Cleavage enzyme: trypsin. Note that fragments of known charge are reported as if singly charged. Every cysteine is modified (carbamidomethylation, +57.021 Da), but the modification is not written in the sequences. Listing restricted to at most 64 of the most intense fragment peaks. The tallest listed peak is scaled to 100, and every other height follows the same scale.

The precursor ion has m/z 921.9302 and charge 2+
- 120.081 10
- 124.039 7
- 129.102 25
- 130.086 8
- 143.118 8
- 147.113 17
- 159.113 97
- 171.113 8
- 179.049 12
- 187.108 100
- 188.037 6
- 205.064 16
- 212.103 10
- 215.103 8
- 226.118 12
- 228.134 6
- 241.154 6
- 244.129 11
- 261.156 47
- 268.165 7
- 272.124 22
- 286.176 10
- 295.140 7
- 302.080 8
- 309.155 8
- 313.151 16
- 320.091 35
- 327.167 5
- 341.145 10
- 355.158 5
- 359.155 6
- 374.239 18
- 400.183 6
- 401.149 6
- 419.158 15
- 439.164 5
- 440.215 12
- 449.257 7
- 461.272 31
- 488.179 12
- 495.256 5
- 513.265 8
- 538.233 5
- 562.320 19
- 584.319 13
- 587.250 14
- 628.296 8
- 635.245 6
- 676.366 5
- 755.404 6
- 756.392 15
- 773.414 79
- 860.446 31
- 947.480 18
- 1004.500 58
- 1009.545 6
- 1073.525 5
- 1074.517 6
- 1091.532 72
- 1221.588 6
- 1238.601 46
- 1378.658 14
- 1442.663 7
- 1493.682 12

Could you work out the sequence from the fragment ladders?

Precursor at m/z 921.9302 and 2+, hence neutral mass 1841.846 Da.

With water plus a proton (19.018) as the starting point, the y ladder from the C-terminus reads:
y1 147.113: +128.095 = K
y2 261.156: +114.043 = N
y3 374.239: +113.083 = L/I
y4 461.272: +87.033 = S
y5 562.320: +101.048 = T
y6 676.366: +114.046 = N
y7 773.414: +97.048 = P
y8 860.446: +87.032 = S
y9 947.480: +87.034 = S
y10 1004.500: +57.020 = G
y11 1091.532: +87.032 = S
y12 1238.601: +147.069 = F
y14 1442.663: +204.062 = a gap, perhaps G + M(+15.99)
Gap from the last y ion to MH+: 400.19 = a gap (residues unknown)

b fragments, read from the N-terminus, starting with one proton (1.007):
b2 187.108: +186.101 = a gap, perhaps S + V
b3 286.176: +99.068 = V

Joining the ladders at b 286.176 and y 1442.663: 115.02 = D

Putting the steps together: [186.101]VD[204.062]FSGSSPNTSLNK. This is not a full sequence. L is written for L/I.

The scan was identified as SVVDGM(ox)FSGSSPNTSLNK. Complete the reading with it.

186.101 = SV (calculated 186.100)
204.062 = GM(ox) (calculated 204.057)
The peptide's calculated mass is 1841.847 Da.

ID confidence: near certain, 99%
Labelled peaks: 120.081 (imm F), 129.102 (y1-H2O), 130.086 (y1-NH3), 147.113 (y1), 159.113 (a2), 187.108 (b2), 205.064 (GM(ox) internal), 212.103 (PN internal), 215.103 (VD internal), 228.134 (LN internal), 244.129 (y2-NH3), 261.156 (y2), 268.165 (b3-H2O), 272.124 (VDG internal), 286.176 (b3), 295.140 (PNT-H2O internal), 313.151 (PNT internal), 320.091 (DGM(ox) internal), 374.239 (y3), 400.183 (SPNT internal), 419.158 (VDGM(ox) internal), 439.164 (GM(ox)FS internal), 440.215 (b5-H2O), 461.272 (y4), 513.265 (PNTSL internal), 562.320 (y5), 587.250 (b6-H2O), 676.366 (y6), 755.404 (y7-H2O), 756.392 (y7-NH3), 773.414 (y7), 860.446 (y8), 947.480 (y9), 1004.500 (y10), 1073.525 (y11-H2O), 1091.532 (y11), 1238.601 (y12), 1378.658 (y14-CH4SO), 1442.663 (y14), 1493.682 (y15-CH4SO)